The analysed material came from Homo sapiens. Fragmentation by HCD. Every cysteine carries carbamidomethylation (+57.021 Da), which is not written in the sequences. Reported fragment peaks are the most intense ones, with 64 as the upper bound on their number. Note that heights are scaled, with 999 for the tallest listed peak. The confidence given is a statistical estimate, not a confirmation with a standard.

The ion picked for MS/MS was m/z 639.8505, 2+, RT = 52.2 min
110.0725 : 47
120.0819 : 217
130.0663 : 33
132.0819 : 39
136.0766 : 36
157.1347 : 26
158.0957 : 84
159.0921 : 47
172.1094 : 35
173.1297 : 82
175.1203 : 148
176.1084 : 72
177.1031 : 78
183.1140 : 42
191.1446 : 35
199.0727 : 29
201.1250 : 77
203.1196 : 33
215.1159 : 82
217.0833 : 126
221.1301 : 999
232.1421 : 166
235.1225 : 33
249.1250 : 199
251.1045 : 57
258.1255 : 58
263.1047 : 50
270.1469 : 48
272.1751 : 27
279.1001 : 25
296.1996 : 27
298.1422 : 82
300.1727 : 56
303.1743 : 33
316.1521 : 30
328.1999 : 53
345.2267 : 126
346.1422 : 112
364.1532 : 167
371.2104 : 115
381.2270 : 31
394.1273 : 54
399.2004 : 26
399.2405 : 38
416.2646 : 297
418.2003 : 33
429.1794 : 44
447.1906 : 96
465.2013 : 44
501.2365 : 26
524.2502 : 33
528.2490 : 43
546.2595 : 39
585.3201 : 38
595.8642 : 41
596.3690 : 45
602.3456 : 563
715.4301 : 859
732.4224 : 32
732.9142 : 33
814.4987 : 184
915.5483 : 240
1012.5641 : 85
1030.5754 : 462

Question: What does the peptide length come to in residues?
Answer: 11 residues long.

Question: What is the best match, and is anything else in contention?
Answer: TFDTVLWAIGR [very strong]

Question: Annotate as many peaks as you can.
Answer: 120.0819 imm(F), 158.0957 y(1)-NH3, 159.0921 imm(W), 173.1297 int(TV-CO), 175.1203 y(1), 183.1140 int(TV-H2O), 199.0727 int(DT-H2O), 201.1250 int(TV), 215.1159 y(2)-NH3, 217.0833 int(DT), 221.1301 a(2), 232.1421 y(2), 249.1250 b(2), 258.1255 int(WA), 263.1047 int(FD), 272.1751 int(LW-CO), 298.1422 int(DTV-H2O), 300.1727 int(LW), 316.1521 int(DTV), 328.1999 y(3)-NH3, 345.2267 y(3), 346.1422 b(3)-H2O, 364.1532 b(3), 371.2104 int(LWA), 399.2405 y(4)-NH3, 416.2646 y(4), 447.1906 b(4)-H2O, 465.2013 b(4), 546.2595 b(5)-H2O, 585.3201 y(5)-NH3, 602.3456 y(5), 715.4301 y(6), 814.4987 y(7), 915.5483 y(8), 1012.5641 y(9)-H2O, 1030.5754 y(9)

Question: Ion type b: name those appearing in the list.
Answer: b2, b3 and b4.

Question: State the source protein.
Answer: Thioredoxin reductase 2, mitochondrial (TXNRD2, Q9NNW7), residues 308 to 318.

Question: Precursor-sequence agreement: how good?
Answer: Calculation gives m/z 639.8457, hence an error of +7.5 ppm.

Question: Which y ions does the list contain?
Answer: y1, y2, y3, y4, y5, y6, y7, y8 and y9.